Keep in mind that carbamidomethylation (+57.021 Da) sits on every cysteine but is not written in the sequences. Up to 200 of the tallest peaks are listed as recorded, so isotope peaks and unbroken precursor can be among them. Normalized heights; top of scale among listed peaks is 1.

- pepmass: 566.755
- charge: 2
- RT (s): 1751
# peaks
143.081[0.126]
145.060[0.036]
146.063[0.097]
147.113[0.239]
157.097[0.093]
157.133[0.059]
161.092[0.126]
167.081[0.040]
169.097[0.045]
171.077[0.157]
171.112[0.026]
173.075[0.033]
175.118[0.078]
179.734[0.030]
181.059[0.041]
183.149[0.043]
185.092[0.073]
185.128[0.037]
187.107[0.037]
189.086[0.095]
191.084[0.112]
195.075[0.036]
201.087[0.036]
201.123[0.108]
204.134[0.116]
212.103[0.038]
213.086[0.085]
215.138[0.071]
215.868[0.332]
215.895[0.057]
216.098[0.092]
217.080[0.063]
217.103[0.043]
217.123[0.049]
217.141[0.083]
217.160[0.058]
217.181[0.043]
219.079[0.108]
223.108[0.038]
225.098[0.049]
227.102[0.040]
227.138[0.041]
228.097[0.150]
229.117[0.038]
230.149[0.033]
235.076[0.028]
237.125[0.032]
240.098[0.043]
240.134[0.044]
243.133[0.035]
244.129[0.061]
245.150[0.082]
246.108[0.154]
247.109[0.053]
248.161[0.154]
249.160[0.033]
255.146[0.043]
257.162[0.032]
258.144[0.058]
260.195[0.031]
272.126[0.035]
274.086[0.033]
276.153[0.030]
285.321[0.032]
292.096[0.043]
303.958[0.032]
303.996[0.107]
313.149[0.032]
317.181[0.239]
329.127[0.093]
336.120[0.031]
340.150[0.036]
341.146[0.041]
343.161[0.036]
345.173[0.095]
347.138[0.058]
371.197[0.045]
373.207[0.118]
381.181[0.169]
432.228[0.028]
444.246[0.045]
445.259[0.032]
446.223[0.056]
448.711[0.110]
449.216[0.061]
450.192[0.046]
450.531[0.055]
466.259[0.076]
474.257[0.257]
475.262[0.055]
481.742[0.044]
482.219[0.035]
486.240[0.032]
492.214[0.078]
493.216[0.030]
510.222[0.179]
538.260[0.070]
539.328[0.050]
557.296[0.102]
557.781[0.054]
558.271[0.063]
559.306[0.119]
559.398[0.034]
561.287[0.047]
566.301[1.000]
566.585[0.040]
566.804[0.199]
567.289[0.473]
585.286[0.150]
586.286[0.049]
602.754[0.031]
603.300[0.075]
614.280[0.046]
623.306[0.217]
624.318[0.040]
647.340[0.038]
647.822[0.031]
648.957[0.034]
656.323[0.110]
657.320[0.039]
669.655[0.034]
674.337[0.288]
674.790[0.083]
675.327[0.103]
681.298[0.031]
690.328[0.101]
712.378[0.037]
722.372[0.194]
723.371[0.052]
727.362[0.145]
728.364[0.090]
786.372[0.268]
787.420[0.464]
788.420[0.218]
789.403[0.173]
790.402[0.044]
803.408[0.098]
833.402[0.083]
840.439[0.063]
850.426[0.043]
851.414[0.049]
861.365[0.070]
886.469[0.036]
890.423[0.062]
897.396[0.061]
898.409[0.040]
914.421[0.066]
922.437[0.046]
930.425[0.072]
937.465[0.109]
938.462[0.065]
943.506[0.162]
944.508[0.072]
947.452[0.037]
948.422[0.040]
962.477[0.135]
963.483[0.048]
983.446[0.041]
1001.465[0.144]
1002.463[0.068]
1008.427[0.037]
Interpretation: MSQYLESM[Oxidation]K
P(correct): 99%
Could also be: none close
Modifications: oxidation on M8 | Chemical formula: C47H77N11O17S2 | Backbone bonds with an ion: 7 of 8 | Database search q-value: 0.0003 | Taxon: Bos taurus | Neutral mass: 1131.495 Da
Identified fragments: [(147.113, "y1"), (381.181, "y3"), (510.222, "y4"), (623.306, "y5"), (786.372, "y6"), (914.421, "y7"), (1001.465, "y8"), (219.079, "b2"), (347.138, "b3"), (230.149, "y2-CH4SO"), (317.181, "y3-CH4SO"), (446.223, "y4-CH4SO"), (492.214, "y4-H2O"), (559.306, "y5-CH4SO"), (722.372, "y6-CH4SO"), (850.426, "y7-CH4SO"), (897.396, "y7-NH3"), (448.711, "y7-H2O^2+"), (937.465, "y8-CH4SO"), (983.446, "y8-H2O"), (329.127, "b3-H2O"), (191.084, "a2"), (449.216, "y7-H2O^2+ M+1"), (493.216, "y4-H2O M+1"), (723.371, "y6-CH4SO M+1"), (938.462, "y8-CH4SO M+1"), (1002.463, "y8 M+1")]

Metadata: The sample was obtained from Bos taurus. The sample: material: testes parenchyma. The peptides come from proteins digested with trypsin. The peptide ions were fragmented by HCD; the mass spectrometer was Q Exactive.